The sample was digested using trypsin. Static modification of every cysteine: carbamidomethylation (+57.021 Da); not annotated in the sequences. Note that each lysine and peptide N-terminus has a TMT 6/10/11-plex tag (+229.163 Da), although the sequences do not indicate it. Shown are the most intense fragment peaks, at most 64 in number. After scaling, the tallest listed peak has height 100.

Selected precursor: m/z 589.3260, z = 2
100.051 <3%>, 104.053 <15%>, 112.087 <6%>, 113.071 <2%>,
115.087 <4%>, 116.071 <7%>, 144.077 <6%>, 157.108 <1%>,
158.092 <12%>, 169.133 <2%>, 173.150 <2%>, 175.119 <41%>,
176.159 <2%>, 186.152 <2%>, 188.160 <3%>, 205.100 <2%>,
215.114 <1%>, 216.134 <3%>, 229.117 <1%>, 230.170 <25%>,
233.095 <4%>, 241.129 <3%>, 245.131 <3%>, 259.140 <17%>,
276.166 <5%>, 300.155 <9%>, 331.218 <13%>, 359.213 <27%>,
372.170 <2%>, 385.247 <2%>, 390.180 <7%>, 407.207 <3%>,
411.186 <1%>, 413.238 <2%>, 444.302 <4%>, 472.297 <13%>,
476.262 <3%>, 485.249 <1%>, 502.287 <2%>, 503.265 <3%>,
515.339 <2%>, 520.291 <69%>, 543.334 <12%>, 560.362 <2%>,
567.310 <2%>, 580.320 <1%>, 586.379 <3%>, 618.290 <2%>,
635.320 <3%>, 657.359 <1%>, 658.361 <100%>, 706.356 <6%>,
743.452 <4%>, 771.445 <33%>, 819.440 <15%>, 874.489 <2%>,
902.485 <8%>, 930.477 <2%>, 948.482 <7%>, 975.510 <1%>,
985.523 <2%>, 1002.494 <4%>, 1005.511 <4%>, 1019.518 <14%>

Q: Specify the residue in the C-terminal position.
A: Arginine, symbol R.

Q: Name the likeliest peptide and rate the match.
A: ELADLMTR
Confidence: confident, 99%

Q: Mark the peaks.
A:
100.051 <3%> [unknown], 104.053 <15%> [Imm-M], 112.087 <6%> [Imm-R-NH3], 113.071 <2%> [unknown],
115.087 <4%> [unknown], 116.071 <7%> [unknown], 144.077 <6%> [unknown], 157.108 <1%> [y_1-H2O],
158.092 <12%> [y_1-NH3], 169.133 <2%> [unknown], 173.150 <2%> [unknown], 175.119 <41%> [y_1],
176.159 <2%> [unknown], 186.152 <2%> [unknown], 188.160 <3%> [unknown], 205.100 <2%> [int MT-CO],
215.114 <1%> [unknown], 216.134 <3%> [unknown], 229.117 <1%> [int DL], 230.170 <25%> [intact tag],
233.095 <4%> [int MT], 241.129 <3%> [unknown], 245.131 <3%> [int LM], 259.140 <17%> [y_2-NH3],
276.166 <5%> [y_2], 300.155 <9%> [int LAD], 331.218 <13%> [a_1], 359.213 <27%> [b_1],
372.170 <2%> [unknown], 385.247 <2%> [unknown], 390.180 <7%> [y_3-NH3], 407.207 <3%> [y_3],
411.186 <1%> [unknown], 413.238 <2%> [int LADL], 444.302 <4%> [a_2], 472.297 <13%> [b_2],
476.262 <3%> [unknown], 485.249 <1%> [unknown], 502.287 <2%> [unknown], 503.265 <3%> [y_4-NH3],
515.339 <2%> [a_3], 520.291 <69%> [y_4], 543.334 <12%> [b_3], 560.362 <2%> [unknown],
567.310 <2%> [unknown], 580.320 <1%> [parent-H2O^2+], 586.379 <3%> [unknown], 618.290 <2%> [y_5-NH3],
635.320 <3%> [y_5], 657.359 <1%> [unknown], 658.361 <100%> [b_4], 706.356 <6%> [y_6],
743.452 <4%> [a_5], 771.445 <33%> [b_5], 819.440 <15%> [y_7], 874.489 <2%> [a_6],
902.485 <8%> [b_6], 930.477 <2%> [unknown], 948.482 <7%> [unknown], 975.510 <1%> [unknown],
985.523 <2%> [b_7-H2O], 1002.494 <4%> [unknown], 1005.511 <4%> [unknown], 1019.518 <14%> [unknown]

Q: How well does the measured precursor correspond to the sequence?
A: From the calculated m/z, 589.3261, an error of -0.1 ppm follows.

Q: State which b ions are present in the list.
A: b1, b2, b3, b4, b5 and b6.

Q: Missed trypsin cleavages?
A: None.

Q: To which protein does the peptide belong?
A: Tyrosine-protein kinase JAK1 (JAK1, P23458), residues 819 to 826.